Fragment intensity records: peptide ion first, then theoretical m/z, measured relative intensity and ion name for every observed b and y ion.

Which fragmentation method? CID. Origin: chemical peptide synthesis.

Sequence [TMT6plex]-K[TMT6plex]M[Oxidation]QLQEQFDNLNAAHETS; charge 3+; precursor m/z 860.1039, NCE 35
<367.735, 0.017> b2(2+)
<431.765, 0.017> b3(2+)
<473.199, 0.136> y4
<488.307, 0.034> b4(2+)
<544.236, 0.051> y5
<552.336, 0.068> b5(2+)
<587.428, 0.034> b1
<615.273, 0.068> y6
<616.857, 0.204> b6(2+)
<673.802, 0.051> y12(2+)
<680.887, 0.136> b7(2+)
<729.316, 0.102> y7
<734.464, 0.034> b2
<738.323, 0.034> y13(2+)
<754.421, 0.271> b8(2+)
<802.353, 0.051> y14(2+)
<811.934, 0.526> b9(2+)
<842.400, 0.186> y8
<868.956, 0.170> b10(2+)
<922.924, 0.017> y16(2+)
<925.498, 0.305> b11(2+)
<956.443, 0.119> y9
<975.606, 0.034> b4
<982.519, 0.356> b12(2+)
<1018.038, 0.577> b13(2+)
<1053.556, 1.000> b14(2+)
<1071.470, 0.051> y10
<1103.665, 0.034> b5
<1122.086, 0.034> b15(2+)
<1218.539, 0.034> y11
<1232.707, 0.017> b6
<1346.597, 0.017> y12

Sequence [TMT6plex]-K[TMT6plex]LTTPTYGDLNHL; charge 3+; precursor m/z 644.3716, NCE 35
<269.161, 0.050> y2
<294.218, 0.020> b1(2+)
<350.760, 0.020> b2(2+)
<383.204, 0.020> y3
<401.284, 0.070> b3(2+)
<416.203, 0.010> y7(2+)
<451.807, 0.080> b4(2+)
<496.288, 0.060> y4
<500.334, 0.010> b5(2+)
<515.254, 0.090> y9(2+)
<550.858, 0.070> b6(2+)
<565.777, 0.040> y10(2+)
<587.428, 0.080> b1
<611.315, 0.060> y5
<616.301, 0.700> y11(2+)
<632.389, 0.190> b7(2+)
<660.900, 0.040> b8(2+)
<668.336, 0.020> y6
<672.843, 0.030> y12(2+)
<700.512, 0.020> b2
<718.414, 0.810> b9(2+)
<774.956, 0.260> b10(2+)
<801.560, 0.030> b3
<831.977, 1.000> b11(2+)
<900.506, 0.010> b12(2+)
<902.608, 0.040> b4
<932.447, 0.020> y8
<1029.500, 0.030> y9
<1130.548, 0.050> y10

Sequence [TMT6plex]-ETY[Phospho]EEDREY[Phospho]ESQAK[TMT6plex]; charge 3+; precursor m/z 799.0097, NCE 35
<288.189, 0.010> y3(2+)
<331.705, 0.050> y4(2+)
<359.213, 0.160> b1
<376.276, 0.190> y1
<447.313, 0.170> y2
<460.260, 0.040> b2
<517.742, 0.010> y6(2+)
<575.371, 0.140> y3
<582.263, 0.030> y7(2+)
<616.755, 0.190> b7(2+)
<660.313, 1.000> y8(2+)
<662.403, 0.240> y4
<681.277, 0.180> b8(2+)
<703.290, 0.080> b3
<717.827, 0.360> y9(2+)
<782.348, 0.410> y10(2+)
<791.446, 0.100> y5
<802.791, 0.020> b9(2+)
<832.333, 0.130> b4
<846.869, 0.020> y11(2+)
<867.313, 0.190> b10(2+)
<910.829, 0.020> b11(2+)
<961.375, 0.270> b5
<968.384, 0.050> y12(2+)
<974.858, 0.110> b12(2+)
<1010.377, 0.160> b13(2+)
<1018.908, 0.100> y13(2+)
<1034.476, 0.160> y6
<1076.402, 0.350> b6
<1163.518, 0.060> y7
<1232.503, 0.010> b7
<1319.619, 0.010> y8

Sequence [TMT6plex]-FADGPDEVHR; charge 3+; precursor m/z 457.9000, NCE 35
<156.593, 0.010> y2(2+)
<175.119, 0.100> y1
<206.127, 0.020> y3(2+)
<270.648, 0.020> y4(2+)
<312.178, 0.180> y2
<328.162, 0.020> y5(2+)
<376.688, 0.210> y6(2+)
<377.239, 0.060> b1
<405.199, 1.000> y7(2+)
<411.246, 0.170> y3
<448.276, 0.140> b2
<498.231, 0.010> y9(2+)
<540.289, 0.140> y4
<563.303, 0.600> b3
<599.291, 0.130> b9(2+)
<620.324, 0.310> b4
<655.316, 0.140> y5
<752.369, 0.020> y6
<832.404, 0.080> b6
<961.446, 0.060> b7
<1060.515, 0.030> b8

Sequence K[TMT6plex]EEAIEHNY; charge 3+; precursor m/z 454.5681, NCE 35
<182.081, 0.150> y1
<244.158, 0.230> b2(2+)
<281.616, 0.010> y4(2+)
<296.124, 0.070> y2
<308.679, 0.240> b3(2+)
<338.158, 0.500> y5(2+)
<344.197, 0.680> b4(2+)
<373.677, 0.420> y6(2+)
<400.739, 1.000> b5(2+)
<433.183, 0.630> y3
<438.198, 0.390> y7(2+)
<465.261, 0.080> b6(2+)
<487.308, 0.610> b2
<502.720, 0.020> y8(2+)
<533.790, 0.180> b7(2+)
<562.226, 0.920> y4
<590.812, 0.550> b8(2+)
<616.350, 0.400> b3
<675.310, 0.460> y5
<687.387, 0.430> b4
<746.347, 0.200> y6
<875.389, 0.040> y7

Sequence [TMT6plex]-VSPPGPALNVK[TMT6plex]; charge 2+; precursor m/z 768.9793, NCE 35
<329.239, 0.270> b1
<376.276, 0.180> y1
<416.271, 0.400> b2
<435.784, 0.030> y6(2+)
<464.295, 0.020> y7(2+)
<475.344, 0.110> y2
<512.821, 0.100> y8(2+)
<513.323, 0.030> b3
<561.348, 1.000> y9(2+)
<589.387, 0.180> y3
<604.864, 0.130> y10(2+)
<667.398, 0.060> b5
<702.471, 0.090> y4
<835.488, 0.030> b7
<870.561, 0.130> y6
<927.582, 0.200> y7
<948.572, 0.070> b8
<1024.635, 0.300> y8
<1062.615, 0.090> b9
<1121.688, 0.690> y9
<1161.683, 0.100> b10
<1208.720, 0.350> y10

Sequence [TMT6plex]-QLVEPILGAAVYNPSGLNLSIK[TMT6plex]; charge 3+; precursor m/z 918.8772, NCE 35
<345.242, 0.025> y4(2+)
<358.229, 0.076> b1
<376.276, 0.405> y1
<402.263, 0.025> y5(2+)
<458.805, 0.025> y6(2+)
<471.313, 0.063> b2
<487.316, 0.013> y7(2+)
<489.360, 0.177> y2
<530.832, 0.038> y8(2+)
<570.381, 0.152> b3
<576.392, 0.608> y3
<579.358, 0.342> y9(2+)
<636.380, 0.127> y10(2+)
<689.476, 0.165> y4
<699.424, 0.304> b4
<717.911, 0.203> y11(2+)
<767.446, 0.076> y12(2+)
<796.477, 0.076> b5
<802.964, 0.089> y13(2+)
<803.519, 0.405> y5
<838.483, 0.063> y14(2+)
<866.993, 0.101> y15(2+)
<973.624, 0.177> y7
<980.077, 0.025> y17(2+)
<1022.645, 0.177> b7
<1028.604, 0.114> y18(2+)
<1060.656, 0.139> y8
<1079.666, 0.063> b8
<1093.125, 0.025> y19(2+)
<1142.659, 0.038> y20(2+)
<1150.703, 0.367> b9
<1157.709, 1.000> y9
<1199.201, 0.038> y21(2+)
<1221.740, 0.190> b10
<1271.752, 0.342> y10
<1320.809, 0.203> b11
<1434.815, 0.152> y11
<1483.872, 0.165> b12
<1533.884, 0.038> y12
<1597.915, 0.165> b13
<1732.979, 0.013> y15

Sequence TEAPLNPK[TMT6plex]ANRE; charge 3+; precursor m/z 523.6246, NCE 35
<231.098, 0.190> b2
<302.135, 0.090> b3
<423.753, 0.170> y5(2+)
<472.280, 0.090> y6(2+)
<512.271, 0.050> b5
<529.301, 0.030> y7(2+)
<585.843, 0.030> y8(2+)
<626.314, 0.020> b6
<633.356, 0.010> b10(2+)
<634.370, 0.860> y9(2+)
<669.888, 1.000> y10(2+)
<711.407, 0.010> b11(2+)
<734.409, 0.020> y11(2+)

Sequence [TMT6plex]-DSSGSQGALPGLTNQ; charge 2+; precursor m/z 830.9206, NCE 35
<345.197, 0.060> b1
<362.167, 0.020> y3
<629.325, 0.800> y6
<663.315, 0.010> b5
<742.409, 0.150> y7
<791.373, 0.040> b6
<813.446, 0.100> y8
<870.468, 0.020> y9
<919.432, 0.170> b8
<998.527, 0.010> y10
<1032.516, 1.000> b9
<1299.674, 0.060> b12
<1316.644, 0.030> y14
<1400.722, 0.020> b13

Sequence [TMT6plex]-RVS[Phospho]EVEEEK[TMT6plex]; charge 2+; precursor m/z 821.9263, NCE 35
<376.276, 0.320> y1
<386.271, 0.140> b1
<485.340, 0.090> b2
<505.318, 0.280> y2
<569.771, 0.030> b7(2+)
<629.294, 0.030> y8(2+)
<634.361, 1.000> y3
<652.338, 0.040> b3
<763.404, 0.910> y4
<781.381, 0.280> b4
<862.472, 0.330> y5
<880.449, 0.170> b5
<991.515, 0.300> y6
<1009.492, 0.190> b6
<1138.534, 0.190> b7
<1158.513, 0.170> y7
<1257.581, 0.050> y8
<1267.577, 0.170> b8